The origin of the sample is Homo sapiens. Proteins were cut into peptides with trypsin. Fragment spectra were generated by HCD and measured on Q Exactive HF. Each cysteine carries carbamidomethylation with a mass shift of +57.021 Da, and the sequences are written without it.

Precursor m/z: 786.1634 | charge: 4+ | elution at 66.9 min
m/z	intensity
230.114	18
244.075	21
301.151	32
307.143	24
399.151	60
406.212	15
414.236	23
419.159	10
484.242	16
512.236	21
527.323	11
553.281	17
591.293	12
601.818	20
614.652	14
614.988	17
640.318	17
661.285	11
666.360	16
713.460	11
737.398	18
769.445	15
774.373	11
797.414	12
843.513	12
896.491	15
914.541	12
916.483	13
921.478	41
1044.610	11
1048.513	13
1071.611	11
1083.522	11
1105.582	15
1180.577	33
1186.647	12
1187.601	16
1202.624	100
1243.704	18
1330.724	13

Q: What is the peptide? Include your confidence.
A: TQAILLEM(ox)VGDLPDADIKPPENVLFVCK
Estimated confidence: very high, 99%

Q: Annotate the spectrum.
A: y10 (1202.624), PDAD internal (399.151), y16++ (921.478), b22-NH3++ (1180.577), b3 (301.151), y2 (307.143), b4 (414.236), PDADI internal (512.236), y10++ (601.818), b2 (230.114), y4 (553.281), y16+++ M+1 (614.988), b11 (1187.601), y5 (666.360), y9 (1105.582), b7 (769.445), y3 (406.212), y16+++ (614.652), y11 (1330.724), b8 (916.483), b5 (527.323), M(ox)VGD internal (419.159)